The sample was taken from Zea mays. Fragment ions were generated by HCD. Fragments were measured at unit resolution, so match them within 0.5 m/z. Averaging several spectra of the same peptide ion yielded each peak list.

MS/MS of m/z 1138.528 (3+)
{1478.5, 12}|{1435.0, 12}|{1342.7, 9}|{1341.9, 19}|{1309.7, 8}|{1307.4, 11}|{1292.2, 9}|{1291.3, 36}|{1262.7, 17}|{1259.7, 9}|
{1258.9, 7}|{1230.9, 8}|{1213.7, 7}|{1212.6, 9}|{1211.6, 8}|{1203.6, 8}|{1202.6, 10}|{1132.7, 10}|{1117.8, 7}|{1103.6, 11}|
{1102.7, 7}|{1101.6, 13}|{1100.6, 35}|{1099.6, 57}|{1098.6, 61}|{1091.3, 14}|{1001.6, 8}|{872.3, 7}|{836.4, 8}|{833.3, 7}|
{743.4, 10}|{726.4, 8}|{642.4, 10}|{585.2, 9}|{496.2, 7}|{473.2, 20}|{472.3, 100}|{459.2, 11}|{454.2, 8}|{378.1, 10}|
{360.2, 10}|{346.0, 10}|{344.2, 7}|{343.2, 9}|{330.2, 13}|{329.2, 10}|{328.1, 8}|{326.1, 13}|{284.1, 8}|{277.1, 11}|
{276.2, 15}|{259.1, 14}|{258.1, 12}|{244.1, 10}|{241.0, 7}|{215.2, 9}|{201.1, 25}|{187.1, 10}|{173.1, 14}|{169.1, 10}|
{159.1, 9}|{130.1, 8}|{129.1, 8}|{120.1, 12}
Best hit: AEEESGETGPM(ox)VNEEDIQHIVSSWTGIPVEK
Chance of being right: 0.95
PTMs: oxidation on M11 | Formula: C145H225N37O56S | Bond coverage: 14 of 30 | Residues whose order the peaks leave open: A1-E2, G6-E7, P10-V12, N13-I20, S22-W24, G26-I27, P28-V29, E30-K31
Labelled peaks:
mz,ion
472.3,y4
1291.3,y23++
201.1,b2
473.2,y4 isotope
1341.9,y24++
1262.7,y22++
276.2,y2
173.1,a2
1091.3,y19++
259.1,y2-NH3
330.2,b3
1435.0,y26++
1478.5,y27++
258.1,y2-H2O
1103.6,y10
459.2,b4
642.4,y6
1202.6,y11
1132.7,parent-H2O+++
743.4,y7
159.1,Imm-W
585.2,b6-H2O or y5
454.2,y4-H2O
129.1,y1-H2O
726.4,y7-NH3
1203.6,y11 isotope
833.3,b8
872.3,b9-H2O